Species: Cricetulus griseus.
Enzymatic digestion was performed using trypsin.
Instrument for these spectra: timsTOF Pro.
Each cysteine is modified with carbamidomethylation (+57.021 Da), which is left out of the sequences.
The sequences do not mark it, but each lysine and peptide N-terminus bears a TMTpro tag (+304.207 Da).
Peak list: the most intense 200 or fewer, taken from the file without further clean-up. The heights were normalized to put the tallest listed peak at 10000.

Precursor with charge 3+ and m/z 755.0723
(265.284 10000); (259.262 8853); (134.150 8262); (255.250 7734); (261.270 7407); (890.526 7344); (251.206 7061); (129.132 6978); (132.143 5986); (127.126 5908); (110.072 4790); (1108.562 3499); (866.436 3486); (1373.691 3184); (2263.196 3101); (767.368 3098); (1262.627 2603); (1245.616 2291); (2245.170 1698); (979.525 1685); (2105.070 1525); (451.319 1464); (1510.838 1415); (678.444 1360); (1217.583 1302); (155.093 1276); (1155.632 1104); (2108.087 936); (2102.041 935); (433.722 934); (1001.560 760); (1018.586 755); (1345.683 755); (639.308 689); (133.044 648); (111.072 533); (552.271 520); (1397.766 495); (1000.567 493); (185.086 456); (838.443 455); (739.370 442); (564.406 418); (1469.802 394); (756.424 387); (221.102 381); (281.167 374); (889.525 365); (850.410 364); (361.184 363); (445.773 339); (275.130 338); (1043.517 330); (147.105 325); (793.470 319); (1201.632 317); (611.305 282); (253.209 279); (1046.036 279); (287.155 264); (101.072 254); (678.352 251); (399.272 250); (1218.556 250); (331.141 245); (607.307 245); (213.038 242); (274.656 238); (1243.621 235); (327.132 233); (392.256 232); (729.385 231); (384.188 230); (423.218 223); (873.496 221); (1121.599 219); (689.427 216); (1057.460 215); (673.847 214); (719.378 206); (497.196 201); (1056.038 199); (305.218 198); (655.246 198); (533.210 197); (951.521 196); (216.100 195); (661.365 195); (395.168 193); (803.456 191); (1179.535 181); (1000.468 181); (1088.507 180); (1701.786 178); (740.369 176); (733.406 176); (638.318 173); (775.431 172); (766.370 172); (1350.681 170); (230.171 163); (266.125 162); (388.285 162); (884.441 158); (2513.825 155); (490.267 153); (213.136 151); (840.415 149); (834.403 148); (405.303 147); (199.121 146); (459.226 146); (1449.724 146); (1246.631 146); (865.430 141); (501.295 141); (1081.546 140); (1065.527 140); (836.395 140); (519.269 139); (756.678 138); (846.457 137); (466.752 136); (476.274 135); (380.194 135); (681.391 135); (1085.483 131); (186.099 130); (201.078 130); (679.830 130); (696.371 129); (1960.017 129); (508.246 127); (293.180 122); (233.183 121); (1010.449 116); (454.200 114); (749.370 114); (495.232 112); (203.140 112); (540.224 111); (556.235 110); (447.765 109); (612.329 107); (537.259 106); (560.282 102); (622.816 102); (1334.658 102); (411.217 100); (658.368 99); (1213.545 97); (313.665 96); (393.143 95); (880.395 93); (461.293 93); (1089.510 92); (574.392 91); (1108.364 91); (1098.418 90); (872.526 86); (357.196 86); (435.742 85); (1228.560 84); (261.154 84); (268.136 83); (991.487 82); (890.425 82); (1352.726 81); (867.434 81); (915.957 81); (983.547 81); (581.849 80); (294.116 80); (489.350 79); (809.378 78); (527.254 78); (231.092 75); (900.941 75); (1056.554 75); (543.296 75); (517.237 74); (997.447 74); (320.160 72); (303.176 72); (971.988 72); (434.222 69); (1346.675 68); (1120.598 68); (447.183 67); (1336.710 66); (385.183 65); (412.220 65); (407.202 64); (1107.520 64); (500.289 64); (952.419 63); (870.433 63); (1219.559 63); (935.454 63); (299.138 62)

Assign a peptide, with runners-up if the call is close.
SCSQVLEHQPDNIK [0.99]

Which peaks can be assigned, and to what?
Imm-Q	101.072
Imm-H	110.072
reporter ion	127.126
reporter ion	129.132
reporter ion	132.143
Imm-C(cam)	133.044
reporter ion	134.150
int. PDN	327.132
int. LEH	380.194
int. EHQ	395.168
y5++	445.773
y1	451.319
b2	552.271
y2	564.406
a3	611.305
b3	639.308
b9-H2O++	678.352
y3	678.444
a4	739.370
a4 M+1	740.369
b4-H2O	749.370
b4	767.368
y4	793.470
a5	838.443
b12++	850.410
b5	866.436
b5 M+1	867.434
y5-H2O	872.526
y5-NH3	873.496
y5	890.526
a6	951.521
b6	979.525
y6-H2O	1000.567
y6-NH3	1001.560
y6	1018.586
b7	1108.562
y7	1155.632
b8	1245.616
a9	1345.683
a9 M+1	1346.675
b9	1373.691
y9	1397.766
p	2263.196